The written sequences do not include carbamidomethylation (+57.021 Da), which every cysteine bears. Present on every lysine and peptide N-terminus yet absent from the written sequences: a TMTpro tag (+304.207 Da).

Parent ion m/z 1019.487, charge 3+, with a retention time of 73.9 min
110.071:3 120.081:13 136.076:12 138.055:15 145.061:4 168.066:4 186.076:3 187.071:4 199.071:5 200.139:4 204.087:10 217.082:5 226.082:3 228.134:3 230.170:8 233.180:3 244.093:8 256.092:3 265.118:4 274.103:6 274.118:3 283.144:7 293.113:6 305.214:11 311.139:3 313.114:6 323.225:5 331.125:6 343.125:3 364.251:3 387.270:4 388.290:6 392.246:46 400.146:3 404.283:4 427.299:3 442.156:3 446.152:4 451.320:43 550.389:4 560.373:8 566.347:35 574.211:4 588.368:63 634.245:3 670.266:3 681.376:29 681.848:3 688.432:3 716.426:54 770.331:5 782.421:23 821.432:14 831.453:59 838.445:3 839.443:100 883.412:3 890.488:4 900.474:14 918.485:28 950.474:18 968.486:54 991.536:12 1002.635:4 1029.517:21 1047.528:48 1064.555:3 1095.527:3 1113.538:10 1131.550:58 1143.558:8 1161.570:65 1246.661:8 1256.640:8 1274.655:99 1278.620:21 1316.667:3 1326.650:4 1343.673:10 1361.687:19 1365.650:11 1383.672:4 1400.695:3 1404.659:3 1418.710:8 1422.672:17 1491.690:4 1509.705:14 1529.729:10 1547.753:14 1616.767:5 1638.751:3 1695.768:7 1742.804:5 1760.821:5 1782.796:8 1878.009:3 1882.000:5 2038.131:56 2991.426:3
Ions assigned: 451.320: y1+, 566.347: y2+, 681.376: y3+, 782.421: y4+, 839.443: y5+, 968.486: y6+, 1131.550: y7+, 1278.620: y8+, 1365.650: y9+, 1422.672: y10+, 1509.705: y11+, 1638.751: y12+, 1695.768: y13+, 1782.796: y14+, 392.246: b1+, 588.368: b3+, 716.426: b4+, 831.453: b5+, 918.485: b6+, 1047.528: b7+, 1161.570: b8+, 1274.655: b9+, 1361.687: b10+, 1418.710: b11+, 1547.753: b12+, 821.432: y5-H2O+, 950.474: y6-H2O+, 1113.538: y7-H2O+, 1404.659: y10-H2O+, 1491.690: y11-H2O+, 900.474: b6-H2O+, 1029.517: b7-H2O+, 1143.558: b8-H2O+, 1256.640: b9-H2O+, 1343.673: b10-H2O+, 1400.695: b11-H2O+, 1529.729: b12-H2O+, 1616.767: b13-H2O+, 1760.821: b15-H2O+, 364.251: a1+, 560.373: a3+, 688.432: a4+, 890.488: a6+, 1246.661: a9+, 145.061: internal SG, 187.071: internal GE, 199.071: internal SE-H2O, 200.139: internal VQ-CO, 217.082: internal SE, 228.134: internal VQ, 244.093: internal QD, 256.092: internal SGE-H2O, 265.118: internal YE-CO, 274.103: internal SGE, 283.144: internal FY-CO, 293.113: internal YE, 311.139: internal FY, 313.114: internal QDS-H2O, 331.125: internal QDS, 446.152: internal DSEN, 120.081: imm(F), 136.076: imm(Y), 305.214: tag ion
Match: SPVQDSENLSGESGSFYEGTDDK
Est. probability: 0.99
Formula: C117[13C]14H200N28[15N]4O51; Protein: Microtubule-associated protein 2 (Map2, P15146); Protein positions: 884-906; Organism: Rattus norvegicus; Neutral mass: 3055.439 Da; Specificity: one end was not made by the enzyme; Residues whose order the peaks leave open: P2-V3

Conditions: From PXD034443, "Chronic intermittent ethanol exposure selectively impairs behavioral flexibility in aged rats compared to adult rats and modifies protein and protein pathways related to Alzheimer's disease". Source species: Rattus norvegicus. Experimental condition: material: hippocampus; time: young adult (8 weeks old at start); tmt mix: ethanol gavage and water gavage rats; fraction: 9. Peptides were generated by digestion with trypsin. Measured on Q Exactive HF.